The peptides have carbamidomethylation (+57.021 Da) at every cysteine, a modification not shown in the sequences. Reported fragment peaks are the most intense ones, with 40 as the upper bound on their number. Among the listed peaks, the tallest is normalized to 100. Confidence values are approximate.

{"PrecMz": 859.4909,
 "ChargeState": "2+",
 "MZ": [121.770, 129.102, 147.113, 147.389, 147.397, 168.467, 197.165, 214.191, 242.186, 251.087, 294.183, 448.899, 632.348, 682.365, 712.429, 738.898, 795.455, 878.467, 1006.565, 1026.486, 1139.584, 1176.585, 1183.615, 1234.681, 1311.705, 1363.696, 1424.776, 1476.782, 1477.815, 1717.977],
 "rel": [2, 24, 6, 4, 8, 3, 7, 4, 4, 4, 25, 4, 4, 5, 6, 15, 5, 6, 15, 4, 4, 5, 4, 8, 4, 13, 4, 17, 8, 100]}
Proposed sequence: KIIEDLKEENVLFK (very high)
Modifications: none
Monoisotopic mass: 1716.9662 Da
Error: +0.6 ppm
Protein: Geminin (LOC113498846, A0A7E5W2R0)
Protein positions: 108-121
Measured neutral mass: 1716.967 Da
Labelled peaks:
- y1, 147.113
- y2, 294.183
- y7, 878.467
- y8, 1006.565
- y10, 1234.681
- y11, 1363.696
- y11(2+), 682.365
- y12, 1476.782
- y12(2+), 738.898
- y13(2+), 795.455
- b2, 242.186
- b6, 712.429
- b11, 1311.705
- b12, 1424.776
- y1-H2O, 129.102
- a2, 214.191
- prec, 1717.977

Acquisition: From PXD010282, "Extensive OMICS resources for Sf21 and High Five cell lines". The study's record names Spodoptera frugiperda and Trichoplusia ni. Proteogenomic resource study building genome assemblies and gene predictions for the insect cell lines Sf21 (Spodoptera frugiperda) and High Five (Trichoplusia ni). Deep proteomes of each cell line were acquired to validate predicted genes; there is no experimental treatment. Recorded for this sample: strain: High Five; material: cells; extract: tryptic peptides, high pH reversed-phase prefractionated; method: MaxQuant Andromeda peak list, HCD FTMS. Cleaved with trypsin. The peak lists were processed by MaxQuant, which moves fragments of known charge to their 1+ m/z.